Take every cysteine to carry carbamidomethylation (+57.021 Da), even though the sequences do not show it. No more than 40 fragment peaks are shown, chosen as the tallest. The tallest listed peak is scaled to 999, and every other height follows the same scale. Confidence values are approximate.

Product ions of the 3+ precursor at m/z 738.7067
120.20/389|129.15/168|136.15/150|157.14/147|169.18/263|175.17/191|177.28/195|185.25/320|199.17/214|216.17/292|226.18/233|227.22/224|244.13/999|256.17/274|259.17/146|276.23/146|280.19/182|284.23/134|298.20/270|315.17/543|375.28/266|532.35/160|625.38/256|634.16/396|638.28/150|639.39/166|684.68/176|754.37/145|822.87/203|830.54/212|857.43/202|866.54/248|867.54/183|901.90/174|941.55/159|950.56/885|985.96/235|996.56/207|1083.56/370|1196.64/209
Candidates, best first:
1. NEAPASFETALSELEHIVTR: 0.99
PTMs: none | Chemical formula: C96H152N26O34 | Precursor mass error: +0.8 ppm
Assigned peaks:
immonium F: 120.20
y1-H2O: 157.14
y1: 175.17
a2: 216.17
b2-H2O: 226.18
b2: 244.13
y2-NH3: 259.17
y2: 276.23
b3-NH3: 298.20
b3: 315.17
y3: 375.28
y5: 625.38
y17+++ or y11++: 634.16
y6: 754.37
y14++: 822.87
y15-H2O++: 857.43
y15++: 866.54
y7: 867.54
y16++: 901.90
y17-H2O++: 941.55
y17++: 950.56
y18++: 985.96
y8: 996.56
y9: 1083.56
y10: 1196.64

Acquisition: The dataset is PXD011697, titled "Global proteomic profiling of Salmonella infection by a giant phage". Conditions of this sample: organism: Salmonella enterica serovar Typhimurium; material: cells; medium: M9CA medium with glucose. Enzyme: trypsin. The measurements were made on Orbitrap Fusion Lumos. Fragments were measured at unit resolution, so match them within 0.5 m/z.